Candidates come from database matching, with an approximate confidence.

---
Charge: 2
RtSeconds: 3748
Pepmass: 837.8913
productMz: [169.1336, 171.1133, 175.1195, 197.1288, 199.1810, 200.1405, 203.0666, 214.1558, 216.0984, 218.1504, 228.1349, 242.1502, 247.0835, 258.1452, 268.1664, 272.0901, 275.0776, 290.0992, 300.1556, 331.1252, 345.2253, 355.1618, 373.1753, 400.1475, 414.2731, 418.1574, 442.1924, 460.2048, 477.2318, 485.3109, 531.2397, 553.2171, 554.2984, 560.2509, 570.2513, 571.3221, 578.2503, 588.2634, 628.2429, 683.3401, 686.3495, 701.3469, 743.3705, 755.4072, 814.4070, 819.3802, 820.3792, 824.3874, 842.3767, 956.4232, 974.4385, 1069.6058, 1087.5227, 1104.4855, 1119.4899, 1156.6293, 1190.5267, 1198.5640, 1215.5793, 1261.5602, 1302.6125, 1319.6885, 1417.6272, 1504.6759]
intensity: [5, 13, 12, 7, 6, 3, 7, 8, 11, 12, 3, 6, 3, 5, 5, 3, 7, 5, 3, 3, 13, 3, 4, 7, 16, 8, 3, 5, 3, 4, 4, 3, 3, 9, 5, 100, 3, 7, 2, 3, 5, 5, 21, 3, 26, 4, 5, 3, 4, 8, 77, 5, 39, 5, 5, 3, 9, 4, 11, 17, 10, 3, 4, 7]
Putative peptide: GISDSQIC[Carbamidomethyl]AGDPEGIR
Probability correct: 0.99
Modifications: carbamidomethylation on C8; Formula: C67H111N21O27S; Calculated mass: 1673.7679 Da; Matched intensity: 72%; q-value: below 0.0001; Protein: trypsin (A0A8R2QYS1); Location: 285-300; Observed mass: 1673.768 Da; Stretches of unproven order: G1-I2, P12-E13, G14-I15
Peak identities: 571.3221 = y5, 974.4385 = y9, 1087.5227 = y10, 814.4070 = y8, 743.3705 = y7, 345.2253 = y3, 171.1133 = b2, 175.1195 = y1, 216.0984 = int(SQ), 1215.5793 = y11, 1302.6125 = y12, 956.4232 = y9-H2O, 214.1558 = int(QI-CO), 418.1574 = int(SDSQ), 1504.6759 = y14, 588.2634 = b6, 203.0666 = int(SD), 242.1502 = int(QI), 258.1452 = b3, 290.0992 = int(SDS), 570.2513 = b6-H2O, 460.2048 = b5, 701.3469 = b7, 686.3495 = y6, 1198.5640 = y11-NH3, 373.1753 = b4, 554.2984 = y5-NH3, 331.1252 = int(DSQ), 683.3401 = b7-H2O, 272.0901 = int(SDS-H2O), 355.1618 = b4-H2O, 442.1924 = b5-H2O, 300.1556 = int(EGI)

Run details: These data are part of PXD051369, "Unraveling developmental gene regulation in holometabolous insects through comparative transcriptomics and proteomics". This sample is of Bombyx mori origin. The sample: material: whole animal; time: pupa, day 3 post-pupation; stage: pupa. The proteins underwent trypsin digestion. The peptide ions were fragmented by HCD; the mass spectrometer was Orbitrap Exploris 480.